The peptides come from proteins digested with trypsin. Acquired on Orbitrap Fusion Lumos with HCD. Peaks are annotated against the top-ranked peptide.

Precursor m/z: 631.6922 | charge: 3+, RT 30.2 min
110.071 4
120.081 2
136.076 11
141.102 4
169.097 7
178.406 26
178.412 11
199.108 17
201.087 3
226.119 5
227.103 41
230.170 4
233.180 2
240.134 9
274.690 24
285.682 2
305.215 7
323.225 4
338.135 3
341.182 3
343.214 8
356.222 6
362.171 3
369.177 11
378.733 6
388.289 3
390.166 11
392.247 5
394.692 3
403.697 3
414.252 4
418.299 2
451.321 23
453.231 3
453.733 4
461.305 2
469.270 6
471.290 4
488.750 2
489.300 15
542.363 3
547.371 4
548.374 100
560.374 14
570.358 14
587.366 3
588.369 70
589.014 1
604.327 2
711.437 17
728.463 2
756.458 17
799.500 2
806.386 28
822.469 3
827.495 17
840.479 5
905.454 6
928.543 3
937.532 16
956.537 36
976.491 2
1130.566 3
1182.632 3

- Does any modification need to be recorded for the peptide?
  Yes (a TMTpro tag on the N-terminus and a TMTpro tag on K12).

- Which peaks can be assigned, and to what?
  136.08 is imm(Y); 141.10 is int. PA-CO; 169.10 is int. PA; 199.11 is int. EP-CO; 201.09 is int. AE; 227.10 is int. EP; 240.13 is int. PAA; 274.69 is y2++; 305.22 is intact tag; 356.22 is y3++; 369.18 is int. PAAE; 390.17 is int. PEY; 451.32 is y1; 461.31 is a2; 469.27 is y5++; 471.29 is b2-H2O; 489.30 is b2; 548.37 is y2; 560.37 is a3; 570.36 is b3-H2O; 588.37 is b3; 711.44 is y3; 728.46 is a5; 756.46 is b5; 799.50 is a6; 822.47 is y4-H2O; 827.50 is b6; 840.48 is y4; 928.54 is a7; 937.53 is y5; 956.54 is b7; 1182.63 is b9

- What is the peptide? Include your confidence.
  [TMTpro]-PSVPAAEPEYPK[TMTpro], probability 99%